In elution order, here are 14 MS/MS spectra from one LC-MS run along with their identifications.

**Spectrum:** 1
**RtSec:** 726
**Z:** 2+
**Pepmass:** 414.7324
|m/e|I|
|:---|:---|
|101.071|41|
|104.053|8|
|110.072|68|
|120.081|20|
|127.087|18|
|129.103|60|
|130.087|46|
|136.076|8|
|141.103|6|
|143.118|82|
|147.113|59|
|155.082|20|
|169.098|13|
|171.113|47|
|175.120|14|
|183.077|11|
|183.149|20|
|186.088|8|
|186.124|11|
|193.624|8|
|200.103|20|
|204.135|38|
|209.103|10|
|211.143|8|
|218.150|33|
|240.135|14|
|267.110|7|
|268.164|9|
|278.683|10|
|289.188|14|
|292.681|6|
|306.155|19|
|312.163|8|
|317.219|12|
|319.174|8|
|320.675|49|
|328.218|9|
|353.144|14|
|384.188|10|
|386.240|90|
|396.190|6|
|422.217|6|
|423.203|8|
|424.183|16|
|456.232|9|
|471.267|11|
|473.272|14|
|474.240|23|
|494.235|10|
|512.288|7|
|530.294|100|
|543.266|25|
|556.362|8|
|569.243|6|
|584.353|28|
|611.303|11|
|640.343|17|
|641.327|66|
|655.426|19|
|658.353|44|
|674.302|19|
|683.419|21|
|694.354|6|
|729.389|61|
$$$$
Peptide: VAQGSPAAK
Chance of being right: 99%
Molecular formula: C35H61N11O12; Calculated mass: 827.4501 Da; Matched intensity: 60%; Cleavage: one end was not made by the enzyme; Residues the ladder does not order: none
Fragment matches: 147.113 y1+ | 218.150 y2+ | 289.188 y3+ | 386.240 y4+ | 193.624 y4++ | 473.272 y5+ | 530.294 y6+ | 658.353 y7+ | 729.389 y8+ | 171.113 b2+ | 129.103 y1-H2O+ | 130.087 y1-NH3+ | 512.288 y6-H2O+ | 640.343 y7-H2O+ | 641.327 y7-NH3+ | 320.675 y7-H2O++ | 143.118 a2+ | 141.103 int(PA-CO) | 169.098 int(PA) | 186.088 int(QG) | 200.103 int(AQ) | 240.135 int(PAA) | 101.071 imm Q

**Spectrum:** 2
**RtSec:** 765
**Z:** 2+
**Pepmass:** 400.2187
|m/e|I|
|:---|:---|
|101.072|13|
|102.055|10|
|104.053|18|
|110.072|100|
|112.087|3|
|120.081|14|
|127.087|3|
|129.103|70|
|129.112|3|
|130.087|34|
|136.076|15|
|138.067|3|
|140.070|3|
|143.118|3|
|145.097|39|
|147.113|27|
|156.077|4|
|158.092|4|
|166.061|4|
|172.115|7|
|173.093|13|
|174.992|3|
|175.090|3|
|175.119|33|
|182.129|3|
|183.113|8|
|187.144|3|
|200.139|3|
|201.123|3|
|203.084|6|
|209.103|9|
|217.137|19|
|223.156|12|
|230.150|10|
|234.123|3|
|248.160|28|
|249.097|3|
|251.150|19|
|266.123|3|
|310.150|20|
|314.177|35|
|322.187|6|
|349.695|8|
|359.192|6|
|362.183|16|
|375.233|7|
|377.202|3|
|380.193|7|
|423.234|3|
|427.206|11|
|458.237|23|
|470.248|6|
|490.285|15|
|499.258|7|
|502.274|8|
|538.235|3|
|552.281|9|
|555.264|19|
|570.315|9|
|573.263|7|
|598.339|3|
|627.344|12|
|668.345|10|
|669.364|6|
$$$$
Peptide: TAHLETK
Chance of being right: 99%
Molecular formula: C34H58N10O12; Calculated mass: 798.4236 Da; Matched intensity: 62%; Protein's organism: Bacillus amyloliquefaciens; Cleavage: one end was not made by the enzyme; Residues the ladder does not order: none
Fragment matches: 147.113 y1+ | 248.160 y2+ | 377.202 y3+ | 490.285 y4+ | 627.344 y5+ | 314.177 y5++ | 349.695 y6++ | 173.093 b2+ | 310.150 b3+ | 423.234 b4+ | 552.281 b5+ | 129.103 y1-H2O+ | 130.087 y1-NH3+ | 230.150 y2-H2O+ | 359.192 y3-H2O+ | 145.097 a2+ | 209.103 int(AH) | 223.156 int(HL-CO) | 251.150 int(HL) | 322.187 int(AHL) | 362.183 int(HLE-H2O) | 380.193 int(HLE) | 102.055 imm E | 110.072 imm H

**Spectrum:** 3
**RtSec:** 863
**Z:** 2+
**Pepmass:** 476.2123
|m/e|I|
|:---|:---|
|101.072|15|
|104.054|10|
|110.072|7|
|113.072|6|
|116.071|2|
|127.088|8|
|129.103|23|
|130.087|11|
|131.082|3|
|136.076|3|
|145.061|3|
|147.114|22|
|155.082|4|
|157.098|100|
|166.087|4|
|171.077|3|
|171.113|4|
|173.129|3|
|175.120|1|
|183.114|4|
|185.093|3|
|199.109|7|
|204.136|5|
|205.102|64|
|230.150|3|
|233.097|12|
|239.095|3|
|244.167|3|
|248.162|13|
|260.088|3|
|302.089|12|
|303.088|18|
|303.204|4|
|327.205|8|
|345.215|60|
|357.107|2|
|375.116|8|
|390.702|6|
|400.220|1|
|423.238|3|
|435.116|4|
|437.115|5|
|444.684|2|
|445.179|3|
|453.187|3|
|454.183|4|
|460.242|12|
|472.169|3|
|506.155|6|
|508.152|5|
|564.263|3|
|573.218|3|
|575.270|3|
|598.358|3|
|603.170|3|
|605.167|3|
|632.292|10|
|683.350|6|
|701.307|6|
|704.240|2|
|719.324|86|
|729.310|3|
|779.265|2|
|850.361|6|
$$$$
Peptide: TMSGDDPTK
Chance of being right: 90%
Molecular formula: C37H62N10O17S; Calculated mass: 950.4015 Da; Matched intensity: 57%; Cleavage: one end was not made by the enzyme; Residues the ladder does not order: none
Fragment matches: 147.114 y1+ | 248.162 y2+ | 345.215 y3+ | 460.242 y4+ | 575.270 y5+ | 632.292 y6+ | 719.324 y7+ | 850.361 y8+ | 233.097 b2+ | 129.103 y1-H2O+ | 130.087 y1-NH3+ | 230.150 y2-H2O+ | 327.205 y3-H2O+ | 701.307 y7-H2O+ | 205.102 a2+ | 145.061 int(SG) | 171.113 int(PT-CO) | 199.109 int(PT) | 260.088 int(SGD) | 375.116 int(SGDD) | 104.054 imm M

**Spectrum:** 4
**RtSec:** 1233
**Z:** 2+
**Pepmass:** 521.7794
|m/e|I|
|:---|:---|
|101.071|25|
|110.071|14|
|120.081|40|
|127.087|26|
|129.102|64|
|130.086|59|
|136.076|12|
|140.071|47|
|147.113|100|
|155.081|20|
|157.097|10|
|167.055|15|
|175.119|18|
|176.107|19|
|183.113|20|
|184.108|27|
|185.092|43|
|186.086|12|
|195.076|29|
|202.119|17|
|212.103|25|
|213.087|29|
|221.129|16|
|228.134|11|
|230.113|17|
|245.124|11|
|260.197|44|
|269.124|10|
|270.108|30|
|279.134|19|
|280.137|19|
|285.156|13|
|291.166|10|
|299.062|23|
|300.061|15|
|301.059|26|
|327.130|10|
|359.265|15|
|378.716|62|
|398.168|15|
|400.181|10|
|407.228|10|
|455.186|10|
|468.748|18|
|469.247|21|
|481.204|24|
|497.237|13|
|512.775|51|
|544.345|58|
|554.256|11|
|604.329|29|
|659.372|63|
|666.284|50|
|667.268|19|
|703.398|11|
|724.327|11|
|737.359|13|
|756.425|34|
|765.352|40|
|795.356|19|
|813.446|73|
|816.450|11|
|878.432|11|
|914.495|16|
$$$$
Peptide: QTGPDGQVIK
Chance of being right: 99%
Molecular formula: C44H75N13O16; Calculated mass: 1041.5455 Da; Matched intensity: 65%; Protein's organism: Bacillus amyloliquefaciens; Cleavage: one end was not made by the enzyme; Residues the ladder does not order: G6-Q7
Fragment matches: 147.113 y1+ | 260.197 y2+ | 359.265 y3+ | 544.345 y5+ | 659.372 y6+ | 756.425 y7+ | 378.716 y7++ | 813.446 y8+ | 407.228 y8++ | 914.495 y9+ | 230.113 b2+ | 129.102 y1-H2O+ | 130.086 y1-NH3+ | 212.103 b2-H2O+ | 213.087 b2-NH3+ | 269.124 b3-H2O+ | 270.108 b3-NH3+ | 481.204 b5-H2O+ | 666.284 b7-H2O+ | 667.268 b7-NH3+ | 765.352 b8-H2O+ | 878.432 b9-H2O+ | 101.071 a1+ | 202.119 a2+ | 512.775 precursor-H2O++ | 127.087 int(GP-CO) | 155.081 int(GP) | 186.086 int(GQ) | 228.134 int(QV) | 285.156 int(GQV) | 327.130 int(GPDG) | 398.168 int(PDGQ) | 400.181 int(DGQV) | 497.237 int(PDGQV)

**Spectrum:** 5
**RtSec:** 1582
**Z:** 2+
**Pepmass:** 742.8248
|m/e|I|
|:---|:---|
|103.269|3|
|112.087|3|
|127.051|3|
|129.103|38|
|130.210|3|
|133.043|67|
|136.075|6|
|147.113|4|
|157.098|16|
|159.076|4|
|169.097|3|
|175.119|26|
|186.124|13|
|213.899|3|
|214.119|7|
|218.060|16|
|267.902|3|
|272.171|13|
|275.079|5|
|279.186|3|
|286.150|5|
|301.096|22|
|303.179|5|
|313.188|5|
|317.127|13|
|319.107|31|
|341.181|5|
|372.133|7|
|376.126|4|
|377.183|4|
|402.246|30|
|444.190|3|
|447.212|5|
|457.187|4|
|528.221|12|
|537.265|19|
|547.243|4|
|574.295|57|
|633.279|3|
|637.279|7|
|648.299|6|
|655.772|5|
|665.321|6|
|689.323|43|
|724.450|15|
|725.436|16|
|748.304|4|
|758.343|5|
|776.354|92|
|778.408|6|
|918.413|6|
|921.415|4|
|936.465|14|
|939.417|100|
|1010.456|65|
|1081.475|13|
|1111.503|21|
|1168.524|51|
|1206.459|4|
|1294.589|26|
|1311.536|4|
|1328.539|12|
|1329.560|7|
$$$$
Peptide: GVC[+57.0215]GTAYSN[+0.9840]GDVQR
Chance of being right: 99%
Molecular formula: C59H93N19O24S; Calculated mass: 1483.6362 Da; Matched intensity: 74%; Protein's organism: Bacillus amyloliquefaciens; Residues the ladder does not order: G1-V2, G10-D11
Fragment matches: 175.119 y1+ | 303.179 y2+ | 402.246 y3+ | 574.295 y5+ | 689.323 y6+ | 776.354 y7+ | 939.417 y8+ | 1010.456 y9+ | 1111.503 y10+ | 1168.524 y11+ | 157.098 b2+ | 317.127 b3+ | 286.150 y2-NH3+ | 758.343 y7-H2O+ | 921.415 y8-H2O+ | 1311.536 y12-NH3+ | 655.772 y12-H2O++ | 457.187 b5-H2O+ | 528.221 b6-H2O+ | 129.103 a2+ | 159.076 int(GT) | 218.060 int(C[+57.0215]G) | 301.096 int(C[+57.0215]GT-H2O) | 319.107 int(C[+57.0215]GT) | 112.087 imm R-NH3 | 133.043 imm C(cam) | 136.075 imm Y

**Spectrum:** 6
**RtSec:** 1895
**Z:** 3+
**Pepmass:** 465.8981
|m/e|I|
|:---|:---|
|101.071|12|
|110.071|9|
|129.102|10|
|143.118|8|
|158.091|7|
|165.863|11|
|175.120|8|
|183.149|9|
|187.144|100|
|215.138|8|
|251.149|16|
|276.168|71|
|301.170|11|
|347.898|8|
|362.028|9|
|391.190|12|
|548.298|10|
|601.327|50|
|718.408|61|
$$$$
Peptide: IHMNQGNPIDTR
Chance of being right: 90%
Molecular formula: C57H94N20O19S; Calculated mass: 1394.6725 Da; Matched intensity: 46%; Cleavage: one end was not made by the enzyme; Residues the ladder does not order: I1-H2, M3-N7, P8-I9
Fragment matches: 175.120 y1+ | 276.168 y2+ | 391.190 y3+ | 601.327 y5+ | 301.170 y5++ | 251.149 b2+ | 158.091 y1-NH3+ | 101.071 imm Q | 110.071 imm H

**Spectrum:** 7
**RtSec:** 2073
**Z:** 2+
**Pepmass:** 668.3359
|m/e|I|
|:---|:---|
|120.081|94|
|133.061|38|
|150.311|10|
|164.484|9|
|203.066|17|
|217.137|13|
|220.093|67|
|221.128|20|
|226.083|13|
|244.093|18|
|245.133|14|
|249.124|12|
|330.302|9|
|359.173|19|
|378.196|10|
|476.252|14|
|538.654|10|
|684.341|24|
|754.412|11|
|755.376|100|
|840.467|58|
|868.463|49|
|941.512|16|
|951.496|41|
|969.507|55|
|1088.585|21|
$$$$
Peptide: RPTGSNAAITFSN
Chance of being right: 99%
Molecular formula: C56H90N18O20; Calculated mass: 1334.6579 Da; Matched intensity: 81%; Cleavage: one end was not made by the enzyme; Residues the ladder does not order: R1-A7
Fragment matches: 133.061 y1+ | 220.093 y2+ | 684.341 b7+ | 755.376 b8+ | 378.196 b8++ | 868.463 b9+ | 969.507 b10+ | 203.066 y2-NH3+ | 951.496 b10-H2O+ | 476.252 b10-H2O++ | 840.467 a9+ | 941.512 a10+ | 221.128 int(TF-CO) | 249.124 int(TF) | 120.081 imm F

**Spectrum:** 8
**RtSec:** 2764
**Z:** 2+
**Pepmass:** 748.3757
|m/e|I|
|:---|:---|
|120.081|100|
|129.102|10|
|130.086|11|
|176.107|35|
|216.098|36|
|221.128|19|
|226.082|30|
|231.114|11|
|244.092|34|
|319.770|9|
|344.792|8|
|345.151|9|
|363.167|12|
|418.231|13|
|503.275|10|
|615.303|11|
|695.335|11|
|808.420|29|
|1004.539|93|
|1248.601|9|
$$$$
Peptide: FTNEPVINYEAAK
Chance of being right: 90%
Molecular formula: C68H102N16O22; Calculated mass: 1494.7355 Da; Matched intensity: 82%; Protein's organism: Bacillus amyloliquefaciens; Cleavage: one end was not made by the enzyme; Residues the ladder does not order: F1-N3, P5-V6, N8-Y9, E10-K13
Fragment matches: 418.231 y4+ | 695.335 y6+ | 808.420 y7+ | 1004.539 y9+ | 363.167 b3+ | 129.102 y1-H2O+ | 130.086 y1-NH3+ | 231.114 b2-H2O+ | 221.128 a2+ | 216.098 int(TN) | 226.082 int(NE-H2O) | 244.092 int(NE) | 120.081 imm F

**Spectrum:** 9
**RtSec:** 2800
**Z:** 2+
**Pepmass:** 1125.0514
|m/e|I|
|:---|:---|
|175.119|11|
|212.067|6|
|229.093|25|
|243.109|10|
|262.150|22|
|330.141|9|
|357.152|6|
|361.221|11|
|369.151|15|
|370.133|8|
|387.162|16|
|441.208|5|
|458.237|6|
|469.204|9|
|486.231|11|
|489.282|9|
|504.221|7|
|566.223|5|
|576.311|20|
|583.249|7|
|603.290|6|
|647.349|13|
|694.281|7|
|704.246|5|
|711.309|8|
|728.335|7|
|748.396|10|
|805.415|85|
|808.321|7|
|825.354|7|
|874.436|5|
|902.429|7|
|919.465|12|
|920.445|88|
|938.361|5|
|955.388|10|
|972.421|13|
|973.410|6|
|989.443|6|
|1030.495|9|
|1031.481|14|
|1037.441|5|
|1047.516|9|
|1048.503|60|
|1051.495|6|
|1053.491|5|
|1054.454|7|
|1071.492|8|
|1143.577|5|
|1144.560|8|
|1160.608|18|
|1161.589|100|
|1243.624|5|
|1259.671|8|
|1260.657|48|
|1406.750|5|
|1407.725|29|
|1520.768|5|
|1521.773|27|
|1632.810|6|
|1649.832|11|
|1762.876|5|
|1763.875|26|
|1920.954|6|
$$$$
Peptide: NNTGVNQNFVLQN[+0.9840]GTASQVSR
Chance of being right: 99%
Molecular formula: C92H149N31O35; Calculated mass: 2248.0832 Da; Matched intensity: 84%; Residues the ladder does not order: none
Fragment matches: 175.119 y1+ | 262.150 y2+ | 361.221 y3+ | 489.282 y4+ | 576.311 y5+ | 647.349 y6+ | 748.396 y7+ | 805.415 y8+ | 920.445 y9+ | 1048.503 y10+ | 1161.589 y11+ | 1260.657 y12+ | 1407.725 y13+ | 1521.773 y14+ | 1649.832 y15+ | 1763.875 y16+ | 229.093 b2+ | 330.141 b3+ | 387.162 b4+ | 486.231 b5+ | 728.335 b7+ | 989.443 b9+ | 902.429 y9-H2O+ | 1030.495 y10-H2O+ | 1031.481 y10-NH3+ | 1143.577 y11-H2O+ | 1144.560 y11-NH3+ | 1243.624 y12-NH3+ | 1632.810 y15-NH3+ | 212.067 b2-NH3+ | 369.151 b4-H2O+ | 370.133 b4-NH3+ | 469.204 b5-NH3+ | 583.249 b6-NH3+ | 711.309 b7-NH3+ | 825.354 b8-NH3+ | 972.421 b9-NH3+ | 1071.492 b10-NH3+ | 458.237 a5+ | 243.109 int(NQ) | 357.152 int(NQN) | 504.221 int(NQNF)

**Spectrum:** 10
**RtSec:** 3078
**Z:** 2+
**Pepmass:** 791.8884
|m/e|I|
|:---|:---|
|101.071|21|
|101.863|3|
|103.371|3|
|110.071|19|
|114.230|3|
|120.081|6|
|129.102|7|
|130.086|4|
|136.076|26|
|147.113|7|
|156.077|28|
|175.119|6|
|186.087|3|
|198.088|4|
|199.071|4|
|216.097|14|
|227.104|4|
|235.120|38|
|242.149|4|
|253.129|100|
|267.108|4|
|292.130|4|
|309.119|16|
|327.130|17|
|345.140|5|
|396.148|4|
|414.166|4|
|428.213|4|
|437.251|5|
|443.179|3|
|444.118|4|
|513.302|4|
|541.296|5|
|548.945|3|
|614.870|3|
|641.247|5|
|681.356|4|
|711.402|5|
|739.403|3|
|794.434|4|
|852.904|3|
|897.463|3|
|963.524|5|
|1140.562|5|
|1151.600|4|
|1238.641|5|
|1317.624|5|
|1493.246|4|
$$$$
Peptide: ESQSSTGIGEGIAIPH
Chance of being right: 90%
Molecular formula: C66H107N19O26; Calculated mass: 1581.7635 Da; Matched intensity: 62%; Cleavage: one end was not made by the enzyme; Residues the ladder does not order: E1-Q3, S5-T6, G7-I12, A13-I14
Fragment matches: 156.077 y1+ | 253.129 y2+ | 437.251 y4+ | 963.524 y10+ | 1151.600 y12+ | 1238.641 y13+ | 345.140 b3+ | 235.120 y2-H2O+ | 199.071 b2-H2O+ | 327.130 b3-H2O+ | 414.166 b4-H2O+ | 198.088 int(SQ-H2O) | 216.097 int(SQ) | 242.149 int(GIA) | 101.071 imm Q | 110.071 imm H

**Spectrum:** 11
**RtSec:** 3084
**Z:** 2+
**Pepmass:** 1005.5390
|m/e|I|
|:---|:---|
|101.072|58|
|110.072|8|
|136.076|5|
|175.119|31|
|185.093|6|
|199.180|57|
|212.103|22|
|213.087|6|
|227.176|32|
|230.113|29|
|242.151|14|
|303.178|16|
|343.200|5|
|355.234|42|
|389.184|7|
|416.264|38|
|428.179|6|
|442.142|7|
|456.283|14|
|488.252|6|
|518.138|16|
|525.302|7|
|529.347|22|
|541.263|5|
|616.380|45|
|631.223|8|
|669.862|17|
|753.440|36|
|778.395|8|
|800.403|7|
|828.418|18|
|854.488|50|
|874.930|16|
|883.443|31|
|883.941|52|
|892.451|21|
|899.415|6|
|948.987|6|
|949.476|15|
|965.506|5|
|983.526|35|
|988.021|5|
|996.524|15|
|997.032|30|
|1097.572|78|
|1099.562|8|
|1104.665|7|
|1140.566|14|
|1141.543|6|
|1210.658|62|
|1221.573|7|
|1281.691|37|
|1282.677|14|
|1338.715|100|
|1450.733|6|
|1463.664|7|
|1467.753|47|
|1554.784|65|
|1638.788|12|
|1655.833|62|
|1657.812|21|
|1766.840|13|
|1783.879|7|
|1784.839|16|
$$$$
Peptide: LIQTSEGALNETHSILQR
Chance of being right: 99%
Molecular formula: C85H144N26O30; Calculated mass: 2009.0542 Da; Matched intensity: 83%; Cleavage: one end was not made by the enzyme; Residues the ladder does not order: none
Fragment matches: 175.119 y1+ | 303.178 y2+ | 416.264 y3+ | 529.347 y4+ | 616.380 y5+ | 753.440 y6+ | 854.488 y7+ | 983.526 y8+ | 1097.572 y9+ | 1210.658 y10+ | 1281.691 y11+ | 1338.715 y12+ | 669.862 y12++ | 1467.753 y13+ | 1554.784 y14+ | 1655.833 y15+ | 828.418 y15++ | 1783.879 y16+ | 892.451 y16++ | 948.987 y17++ | 227.176 b2+ | 355.234 b3+ | 456.283 b4+ | 965.506 y8-H2O+ | 1450.733 y13-NH3+ | 883.443 y16-H2O++ | 883.941 y16-NH3++ | 525.302 b5-H2O+ | 199.180 a2+ | 996.524 precursor-H2O++ | 997.032 precursor-NH3++ | 212.103 int(QT-H2O) | 230.113 int(QT) | 242.151 int(IQ) | 343.200 int(IQT) | 101.072 imm Q | 110.072 imm H

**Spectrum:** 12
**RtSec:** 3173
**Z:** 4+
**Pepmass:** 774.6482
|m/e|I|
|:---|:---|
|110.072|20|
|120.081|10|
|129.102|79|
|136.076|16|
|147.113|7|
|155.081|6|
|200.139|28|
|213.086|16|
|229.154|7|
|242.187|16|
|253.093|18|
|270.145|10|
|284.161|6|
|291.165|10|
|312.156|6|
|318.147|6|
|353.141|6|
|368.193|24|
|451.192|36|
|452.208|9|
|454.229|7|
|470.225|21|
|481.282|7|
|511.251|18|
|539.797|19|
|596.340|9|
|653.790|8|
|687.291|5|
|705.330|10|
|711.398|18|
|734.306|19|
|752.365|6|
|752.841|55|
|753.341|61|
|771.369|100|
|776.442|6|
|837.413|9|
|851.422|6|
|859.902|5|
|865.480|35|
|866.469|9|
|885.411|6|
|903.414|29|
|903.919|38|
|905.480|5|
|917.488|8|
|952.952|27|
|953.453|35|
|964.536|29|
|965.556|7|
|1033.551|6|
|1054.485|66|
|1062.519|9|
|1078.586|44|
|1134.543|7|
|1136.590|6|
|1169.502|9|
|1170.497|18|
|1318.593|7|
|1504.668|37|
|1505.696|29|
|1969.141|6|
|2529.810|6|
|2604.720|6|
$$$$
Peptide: IKPDVSAPGVNIVSTIPTHDPADPYGYGSK
Chance of being right: 99%
Molecular formula: C139H215N35O45; Calculated mass: 3094.5611 Da; Matched intensity: 77%; Protein's organism: Bacillus amyloliquefaciens; Cleavage: one end was not made by the enzyme; Residues the ladder does not order: I1-K2, P3-A7, P8-G9, T15-I16, P17-T18, P21-D23, P24-Y25, G28-S29
Fragment matches: 147.113 y1+ | 291.165 y3+ | 454.229 y4+ | 511.251 y5+ | 771.369 y7+ | 1054.485 y10+ | 1169.502 y11+ | 653.790 y12++ | 1504.668 y14+ | 752.841 y14++ | 859.902 y16++ | 903.414 y17++ | 952.952 y18++ | 242.187 b2+ | 711.398 b7+ | 865.480 b9+ | 964.536 b10+ | 1078.586 b11+ | 539.797 b11++ | 596.340 b12++ | 129.102 y1-H2O+ | 155.081 int(PG) | 213.086 int(PD) | 253.093 int(HD) | 312.156 int(PDV) | 318.147 int(PYG) | 368.193 int(PGVN) | 451.192 int(PTHD) | 470.225 int(PDVSA) | 110.072 imm H | 136.076 imm Y | 753.341 y14++ 13C | 903.919 y17++ 13C | 953.453 y18++ 13C

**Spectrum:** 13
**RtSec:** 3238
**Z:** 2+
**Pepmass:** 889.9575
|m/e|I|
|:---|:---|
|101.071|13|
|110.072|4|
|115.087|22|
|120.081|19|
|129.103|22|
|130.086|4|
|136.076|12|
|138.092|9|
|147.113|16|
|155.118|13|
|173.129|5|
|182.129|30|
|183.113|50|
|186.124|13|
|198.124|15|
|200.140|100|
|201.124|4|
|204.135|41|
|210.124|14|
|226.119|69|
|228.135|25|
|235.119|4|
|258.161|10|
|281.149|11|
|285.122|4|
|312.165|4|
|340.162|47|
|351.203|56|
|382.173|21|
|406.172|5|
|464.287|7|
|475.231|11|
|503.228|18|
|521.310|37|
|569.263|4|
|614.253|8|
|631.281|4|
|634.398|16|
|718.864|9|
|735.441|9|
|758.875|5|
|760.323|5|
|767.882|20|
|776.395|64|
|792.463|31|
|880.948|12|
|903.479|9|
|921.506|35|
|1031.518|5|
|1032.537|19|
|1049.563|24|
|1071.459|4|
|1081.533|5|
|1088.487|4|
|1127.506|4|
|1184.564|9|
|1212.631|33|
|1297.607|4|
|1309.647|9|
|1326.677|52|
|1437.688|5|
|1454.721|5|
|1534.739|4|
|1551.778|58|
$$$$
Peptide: QVPQNYQEGTLGLFGK
Chance of being right: 99%
Molecular formula: C80H123N21O25; Calculated mass: 1777.8999 Da; Matched intensity: 78%; Cleavage: one end was not made by the enzyme; Residues the ladder does not order: Q1-V2
Fragment matches: 147.113 y1+ | 204.135 y2+ | 351.203 y3+ | 464.287 y4+ | 521.310 y5+ | 634.398 y6+ | 735.441 y7+ | 792.463 y8+ | 921.506 y9+ | 1049.563 y10+ | 1212.631 y11+ | 1326.677 y12+ | 1454.721 y13+ | 1551.778 y14+ | 776.395 y14++ | 228.135 b2+ | 129.103 y1-H2O+ | 130.086 y1-NH3+ | 186.124 y2-H2O+ | 1032.537 y10-NH3+ | 1309.647 y12-NH3+ | 718.864 y13-H2O++ | 767.882 y14-NH3++ | 210.124 b2-H2O+ | 1127.506 b10-H2O+ | 101.071 a1+ | 200.140 a2+ | 880.948 precursor-H2O++ | 198.124 int(PQ-CO) | 226.119 int(PQ) | 340.162 int(PQN) | 406.172 int(QNY) | 503.228 int(PQNY) | 631.281 int(PQNYQ) | 760.323 int(PQNYQE) | 120.081 imm F | 136.076 imm Y

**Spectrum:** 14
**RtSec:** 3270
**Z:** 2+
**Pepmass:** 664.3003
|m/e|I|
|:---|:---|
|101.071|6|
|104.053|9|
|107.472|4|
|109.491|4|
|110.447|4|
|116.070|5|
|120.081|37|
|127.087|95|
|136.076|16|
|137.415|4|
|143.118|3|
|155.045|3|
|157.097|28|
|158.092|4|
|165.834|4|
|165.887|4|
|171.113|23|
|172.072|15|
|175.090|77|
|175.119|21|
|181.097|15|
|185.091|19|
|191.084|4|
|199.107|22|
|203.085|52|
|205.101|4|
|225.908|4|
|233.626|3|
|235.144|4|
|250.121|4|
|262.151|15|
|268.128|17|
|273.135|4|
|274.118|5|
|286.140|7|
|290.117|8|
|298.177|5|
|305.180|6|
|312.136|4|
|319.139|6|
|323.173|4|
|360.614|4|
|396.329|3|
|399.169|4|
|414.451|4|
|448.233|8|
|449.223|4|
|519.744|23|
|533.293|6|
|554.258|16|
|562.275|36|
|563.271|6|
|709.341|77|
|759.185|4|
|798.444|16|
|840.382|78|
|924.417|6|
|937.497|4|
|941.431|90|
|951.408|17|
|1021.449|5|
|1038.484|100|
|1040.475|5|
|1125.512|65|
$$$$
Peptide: AMSPTMFNWSR
Chance of being right: 99%
Molecular formula: C58H86N16O16S2; Calculated mass: 1326.5849 Da; Matched intensity: 74%; Cleavage: one end was not made by the enzyme; Residues the ladder does not order: A1-M2
Fragment matches: 175.119 y1+ | 262.151 y2+ | 448.233 y3+ | 562.275 y4+ | 709.341 y5+ | 840.382 y6+ | 941.431 y7+ | 1038.484 y8+ | 519.744 y8++ | 1125.512 y9+ | 203.085 b2+ | 290.117 b3+ | 158.092 y1-NH3+ | 1021.449 y8-NH3+ | 554.258 y9-H2O++ | 175.090 a2+ | 157.097 int(SP-CO) | 171.113 int(PT-CO) | 181.097 int(PT-H2O) | 185.091 int(SP) | 199.107 int(PT) | 268.128 int(SPT-H2O) | 274.118 int(WS) | 286.140 int(SPT) | 104.053 imm M | 120.081 imm F

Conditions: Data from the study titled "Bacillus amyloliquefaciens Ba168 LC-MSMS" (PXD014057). The sample originates from Bacillus amyloliquefaciens. Culture supernatant proteins precipitated with ammonium sulfate, FASP digestion with trypsin, C18 desalting; nanoLC-MS/MS on C18 (60 min gradient) with Q Exactive, positive mode, data-dependent top10 HCD. Sample details: strain: Ba168 (CGMCC 6462); material: culture supernatant proteins; medium: inorganic nitrogen medium (glucose, ammonium sulfate); time: 72 h; extract: ammonium sulfate precipitate, tryptic digest. The digest was prepared with trypsin. The measurements were made on Q Exactive.